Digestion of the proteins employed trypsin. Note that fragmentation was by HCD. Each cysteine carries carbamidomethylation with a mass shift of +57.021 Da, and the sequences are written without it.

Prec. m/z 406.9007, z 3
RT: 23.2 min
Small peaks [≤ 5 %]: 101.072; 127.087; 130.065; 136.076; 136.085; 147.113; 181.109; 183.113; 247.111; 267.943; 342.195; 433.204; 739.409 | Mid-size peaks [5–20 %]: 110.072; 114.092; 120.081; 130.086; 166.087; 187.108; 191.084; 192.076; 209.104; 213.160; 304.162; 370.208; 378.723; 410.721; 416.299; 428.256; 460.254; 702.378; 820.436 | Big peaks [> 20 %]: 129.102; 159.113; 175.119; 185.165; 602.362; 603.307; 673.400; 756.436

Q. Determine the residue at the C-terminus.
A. Residue: arginine (R).

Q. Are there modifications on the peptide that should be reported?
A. Yes, modified as follows: oxidation on M5.

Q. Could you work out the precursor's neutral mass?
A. 1217.680 Da, i.e. (m/z − 1.00728) × 3.

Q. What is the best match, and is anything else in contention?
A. SVLVM[Oxidation]AGELKR (0.99)

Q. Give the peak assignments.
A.
  175.12 y_1+
  416.30 y_3+
  602.36 y_5+
  673.40 y_6+
  820.44 y_7+
  410.72 y_7++
  460.25 y_8++
  187.11 b_2+
  756.44 y_7-CH4SO+
  378.72 y_7-CH4SO++
  428.26 y_8-CH4SO++
  159.11 a_2+